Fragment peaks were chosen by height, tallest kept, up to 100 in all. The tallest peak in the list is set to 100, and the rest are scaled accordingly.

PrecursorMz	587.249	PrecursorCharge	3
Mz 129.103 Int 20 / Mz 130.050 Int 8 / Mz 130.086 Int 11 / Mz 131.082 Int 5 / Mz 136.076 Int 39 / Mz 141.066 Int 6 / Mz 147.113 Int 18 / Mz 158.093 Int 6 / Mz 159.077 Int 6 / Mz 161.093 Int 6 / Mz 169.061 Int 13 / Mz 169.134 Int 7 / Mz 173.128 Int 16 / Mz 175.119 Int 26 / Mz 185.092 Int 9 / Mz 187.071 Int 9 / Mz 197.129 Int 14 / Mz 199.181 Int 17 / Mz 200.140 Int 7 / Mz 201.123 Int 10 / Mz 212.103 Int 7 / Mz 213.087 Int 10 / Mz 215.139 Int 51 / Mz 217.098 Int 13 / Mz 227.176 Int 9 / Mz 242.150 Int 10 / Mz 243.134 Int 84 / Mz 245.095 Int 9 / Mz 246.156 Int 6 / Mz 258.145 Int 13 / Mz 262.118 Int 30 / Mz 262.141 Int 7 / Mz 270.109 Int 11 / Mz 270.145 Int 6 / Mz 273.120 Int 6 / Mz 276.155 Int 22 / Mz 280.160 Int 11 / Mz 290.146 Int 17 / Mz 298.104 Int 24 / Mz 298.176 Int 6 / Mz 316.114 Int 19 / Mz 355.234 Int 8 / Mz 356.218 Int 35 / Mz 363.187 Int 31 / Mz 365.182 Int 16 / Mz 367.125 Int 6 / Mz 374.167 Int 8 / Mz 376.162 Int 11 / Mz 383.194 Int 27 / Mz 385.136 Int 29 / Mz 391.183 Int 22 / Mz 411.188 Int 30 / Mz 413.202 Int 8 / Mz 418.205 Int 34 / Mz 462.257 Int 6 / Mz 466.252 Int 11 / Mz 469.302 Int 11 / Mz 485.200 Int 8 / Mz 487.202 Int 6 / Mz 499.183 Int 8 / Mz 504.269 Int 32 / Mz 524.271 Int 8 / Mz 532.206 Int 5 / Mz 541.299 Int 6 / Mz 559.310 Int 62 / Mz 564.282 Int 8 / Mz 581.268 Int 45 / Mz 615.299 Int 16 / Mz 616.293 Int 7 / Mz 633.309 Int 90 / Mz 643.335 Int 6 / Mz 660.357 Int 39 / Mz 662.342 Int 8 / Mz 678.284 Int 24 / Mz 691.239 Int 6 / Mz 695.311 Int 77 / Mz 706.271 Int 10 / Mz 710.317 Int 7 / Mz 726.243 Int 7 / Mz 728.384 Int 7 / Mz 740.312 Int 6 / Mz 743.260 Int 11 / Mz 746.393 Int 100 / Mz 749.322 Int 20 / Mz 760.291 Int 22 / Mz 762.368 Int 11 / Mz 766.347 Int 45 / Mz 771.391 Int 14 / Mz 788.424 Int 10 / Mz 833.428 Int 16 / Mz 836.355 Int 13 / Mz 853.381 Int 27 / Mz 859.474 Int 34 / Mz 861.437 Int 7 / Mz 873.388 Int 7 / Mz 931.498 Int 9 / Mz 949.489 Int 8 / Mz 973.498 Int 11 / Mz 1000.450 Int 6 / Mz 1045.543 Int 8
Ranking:
* FNNPDGDFSANYQDR	almost certain, 99%
Mods: none | Cleavages seen: 10 of 14 | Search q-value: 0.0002 | Observed mass: 1758.725 Da
Peak assignments:
m/z 175.12: y1
m/z 290.15: y2
m/z 418.21: y3
m/z 581.27: y4
m/z 695.31: y5
m/z 766.35: y6
m/z 853.38: y7
m/z 1000.45: y8
m/z 262.12: b2
m/z 376.16: b3
m/z 760.29: b7
m/z 158.09: y1-NH3
m/z 273.12: y2-NH3
m/z 678.28: y5-NH3
m/z 749.32: y6-NH3
m/z 836.36: y7-NH3
m/z 245.10: b2-NH3
m/z 743.26: b7-NH3
m/z 270.11: internal PDG
m/z 385.14: internal PDGD
m/z 532.21: internal PDGDF
m/z 136.08: imm(Y)
Apparently also in the isolation window: IEIIQTSNAQTPVTDK, charge 3, m/z 586.65; its peaks: y1 147.11, b2 243.13, y2 262.14, b3 356.22, y3 363.19, y4 462.26, b4 469.30, y5 559.31, y6 660.36, y9 973.50

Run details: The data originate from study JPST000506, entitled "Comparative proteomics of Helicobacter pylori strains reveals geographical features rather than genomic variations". Sample details: organism: Helicobacter pylori. The digestion used trypsin.